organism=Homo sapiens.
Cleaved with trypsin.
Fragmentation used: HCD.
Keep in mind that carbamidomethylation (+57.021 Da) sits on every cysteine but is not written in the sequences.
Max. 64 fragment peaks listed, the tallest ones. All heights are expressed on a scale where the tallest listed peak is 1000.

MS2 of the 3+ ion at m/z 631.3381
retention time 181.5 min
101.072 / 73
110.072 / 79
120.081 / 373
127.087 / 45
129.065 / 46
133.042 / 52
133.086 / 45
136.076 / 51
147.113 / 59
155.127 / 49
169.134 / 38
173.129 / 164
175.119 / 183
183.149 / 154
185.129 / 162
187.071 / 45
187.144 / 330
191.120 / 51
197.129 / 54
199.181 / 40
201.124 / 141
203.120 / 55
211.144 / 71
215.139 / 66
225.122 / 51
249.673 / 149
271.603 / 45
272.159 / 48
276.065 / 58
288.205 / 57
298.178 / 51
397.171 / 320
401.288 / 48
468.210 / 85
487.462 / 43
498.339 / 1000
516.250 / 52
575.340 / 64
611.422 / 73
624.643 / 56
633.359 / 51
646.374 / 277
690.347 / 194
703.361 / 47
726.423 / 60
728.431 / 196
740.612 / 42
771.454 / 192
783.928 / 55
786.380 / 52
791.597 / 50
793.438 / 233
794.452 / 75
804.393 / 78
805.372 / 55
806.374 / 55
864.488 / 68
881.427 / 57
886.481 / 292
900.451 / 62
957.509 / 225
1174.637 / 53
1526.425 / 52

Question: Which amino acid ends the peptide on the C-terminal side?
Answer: Arginine [R].

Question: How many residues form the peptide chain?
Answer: Length: 17 residues.

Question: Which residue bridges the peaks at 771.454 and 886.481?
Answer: That is a gap of 115.027, so it matches aspartate (D) (residue mass 115.027).

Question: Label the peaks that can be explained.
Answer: y4 = 498.339, immonium F = 120.081, a2 = 187.144, y7 = 886.481, y8 = 957.509, y6 = 771.454, y1 = 175.119, internal-SL-CO = 173.129, internal-LA = 185.129, internal-IP-CO = 183.149, y4²⁺ = 249.673, internal-SL = 201.124, b8-H2O = 804.393, y5 = 611.422, internal-IP = 211.144, b2 = 215.139, internal-DC = 276.065, y2 = 288.205, b8-NH3 iso1 = 806.374, b8-NH3 = 805.372, b2-H2O = 197.129, immonium C(cam) = 133.042, b3-H2O = 298.178, internal-LTG = 272.159, y3 = 401.288, internal-AD = 187.071

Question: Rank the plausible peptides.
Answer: {"TLTGNTFSLADCIPLLR": 0.99}